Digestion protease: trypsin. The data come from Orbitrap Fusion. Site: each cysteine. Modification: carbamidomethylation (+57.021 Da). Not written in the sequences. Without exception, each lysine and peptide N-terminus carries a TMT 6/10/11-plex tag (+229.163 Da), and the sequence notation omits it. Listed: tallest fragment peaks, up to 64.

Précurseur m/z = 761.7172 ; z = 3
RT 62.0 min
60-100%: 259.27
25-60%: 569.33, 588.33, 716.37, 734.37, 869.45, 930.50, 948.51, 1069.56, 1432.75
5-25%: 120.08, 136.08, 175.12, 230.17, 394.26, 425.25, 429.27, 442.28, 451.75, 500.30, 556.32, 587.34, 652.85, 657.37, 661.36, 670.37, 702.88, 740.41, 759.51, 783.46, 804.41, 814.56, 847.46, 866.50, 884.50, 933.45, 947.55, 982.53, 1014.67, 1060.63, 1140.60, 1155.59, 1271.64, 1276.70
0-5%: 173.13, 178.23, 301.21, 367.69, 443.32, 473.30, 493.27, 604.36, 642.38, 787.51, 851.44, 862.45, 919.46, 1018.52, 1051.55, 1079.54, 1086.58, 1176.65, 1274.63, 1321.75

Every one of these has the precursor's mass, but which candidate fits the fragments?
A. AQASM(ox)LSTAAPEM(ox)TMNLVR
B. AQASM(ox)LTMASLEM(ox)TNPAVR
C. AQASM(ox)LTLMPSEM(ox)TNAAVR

(B)
Matching b and y ions: 7 for A, 14 for B and 8 for C.

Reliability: confident
Explained peaks:
  175.12 y_1
  230.17 whole tag
  301.21 b_1
  425.25 y_4-NH3
  429.27 b_2
  442.28 y_4
  500.30 b_3
  556.32 y_5
  569.33 b_4-H2O
  587.34 b_4
  657.37 y_6
  670.37 b_5-CH4SO
  716.37 b_5-H2O
  734.37 b_5
  740.41 y_7-CH4SO
  783.46 b_6-CH4SO
  804.41 y_7
  847.46 b_6
  869.45 y_8-CH4SO
  884.50 b_7-CH4SO
  930.50 b_7-H2O
  933.45 y_8
  948.51 b_7
  982.53 y_9-CH4SO
  1051.55 a_8
  1069.56 y_10-CH4SO
  1079.54 b_8
  1086.58 b_9-CH4SO
  1140.60 y_11-CH4SO
  1271.64 y_12-CH4SO